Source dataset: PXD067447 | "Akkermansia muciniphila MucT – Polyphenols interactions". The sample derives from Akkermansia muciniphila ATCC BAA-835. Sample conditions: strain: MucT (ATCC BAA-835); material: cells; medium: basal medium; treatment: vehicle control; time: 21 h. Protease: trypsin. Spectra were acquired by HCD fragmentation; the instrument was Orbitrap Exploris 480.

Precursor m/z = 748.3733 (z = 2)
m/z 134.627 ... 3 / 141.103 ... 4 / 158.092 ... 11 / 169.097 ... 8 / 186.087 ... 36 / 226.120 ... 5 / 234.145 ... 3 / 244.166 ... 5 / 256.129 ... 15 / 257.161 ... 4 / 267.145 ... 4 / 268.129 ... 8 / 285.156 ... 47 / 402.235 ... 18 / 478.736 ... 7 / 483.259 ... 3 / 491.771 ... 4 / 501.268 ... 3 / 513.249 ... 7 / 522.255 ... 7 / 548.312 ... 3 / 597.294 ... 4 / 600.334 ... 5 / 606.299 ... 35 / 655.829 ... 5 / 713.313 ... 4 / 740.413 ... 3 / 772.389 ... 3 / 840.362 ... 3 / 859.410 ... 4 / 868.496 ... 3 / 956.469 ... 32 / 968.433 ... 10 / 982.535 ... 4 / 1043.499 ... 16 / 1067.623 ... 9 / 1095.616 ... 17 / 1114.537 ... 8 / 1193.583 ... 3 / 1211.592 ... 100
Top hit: NAVPASPSGDVEQPK (confidence 99%)
Formula: C63H102N18O24; Theoretical neutral mass: 1494.7314 Da; Error: +0.4 ppm; Explained intensity: 82%; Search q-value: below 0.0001; Protein's organism: Akkermansia muciniphila; Measured neutral mass: 1494.732 Da; Order not fixed by the main ion series: N1-A2, G9-D10, E12-Q13, P14-K15
Annotated peaks: {"int PA-CO": 141.103, "a2": 158.092, "int PA": 169.097, "b2": 186.087, "int QP": 226.120, "y2": 244.166, "int PAS": 256.129, "a3": 257.161, "b3-H2O": 267.145, "b3-NH3": 268.129, "b3": 285.156, "y9++": 478.736, "y4-H2O": 483.259, "y4": 501.268, "y10-H2O++": 513.249, "y10++": 522.255, "y12-H2O++": 597.294, "y5": 600.334, "y12++": 606.299, "y13++": 655.829, "y7": 772.389, "y8": 859.410, "y9": 956.469, "y10": 1043.499, "y11": 1114.537, "y12-H2O": 1193.583, "y12": 1211.592}